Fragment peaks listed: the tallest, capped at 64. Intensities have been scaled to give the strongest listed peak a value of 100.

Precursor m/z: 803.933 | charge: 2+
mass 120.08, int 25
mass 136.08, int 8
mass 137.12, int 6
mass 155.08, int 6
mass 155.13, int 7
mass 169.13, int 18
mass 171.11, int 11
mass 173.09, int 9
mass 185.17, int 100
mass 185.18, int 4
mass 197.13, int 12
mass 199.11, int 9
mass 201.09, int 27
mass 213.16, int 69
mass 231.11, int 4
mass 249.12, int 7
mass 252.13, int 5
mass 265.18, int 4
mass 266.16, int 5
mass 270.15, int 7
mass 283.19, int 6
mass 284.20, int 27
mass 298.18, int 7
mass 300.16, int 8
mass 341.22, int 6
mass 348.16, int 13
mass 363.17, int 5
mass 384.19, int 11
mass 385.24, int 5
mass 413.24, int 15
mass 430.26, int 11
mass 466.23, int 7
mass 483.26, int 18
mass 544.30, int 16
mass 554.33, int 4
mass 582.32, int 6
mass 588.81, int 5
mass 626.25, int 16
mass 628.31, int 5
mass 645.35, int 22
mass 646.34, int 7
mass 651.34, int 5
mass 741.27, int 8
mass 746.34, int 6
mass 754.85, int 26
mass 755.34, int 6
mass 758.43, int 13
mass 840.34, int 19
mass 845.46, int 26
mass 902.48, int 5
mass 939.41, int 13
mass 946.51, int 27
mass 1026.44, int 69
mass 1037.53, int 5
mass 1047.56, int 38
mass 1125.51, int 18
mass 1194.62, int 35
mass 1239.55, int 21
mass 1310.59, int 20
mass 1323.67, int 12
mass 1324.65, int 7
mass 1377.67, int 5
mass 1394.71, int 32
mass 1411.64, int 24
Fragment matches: y1 (155.13), y2 (283.19), y3 (430.26), y4 (544.30), y5 (645.35), y6 (758.43), y7 (845.46), y8 (946.51), y9 (1047.56), y10 (1194.62), y11 (1323.67), y12 (1394.71), b2 (213.16), b3 (284.20), b4 (413.24), y1-H2O (137.12), y2-H2O (265.18), y2-NH3 (266.16), y5-NH3 (628.31), y12-NH3 (1377.67), a2 (185.17), a4 (385.24), internal VA (171.11), internal AE-CO (173.09), internal AE (201.09), internal FT-H2O (231.11), internal FT (249.12), internal VAE (300.16), internal AEF (348.16), internal TNF (363.17), Imm-F (120.08)
Top candidate: LVAEFTTSLTNFQK[Label:13C(6)15N(2)]
Est. probability: 99%
Theoretical neutral mass: 1605.8494 Da
Explained intensity: 59%
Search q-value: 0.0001
Protein match: Syntaxin-7 (STX7, O15400)
Species: Homo sapiens
Order not shown by the fragments: L1-V2

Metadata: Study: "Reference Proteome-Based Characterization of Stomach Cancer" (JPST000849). Derived from Homo sapiens. Sample conditions: strain: SNU-1; material: cells; health: stomach cancer; fraction: fraction 7. Protease used: trypsin. Fragmentation: HCD; instrument: Q Exactive.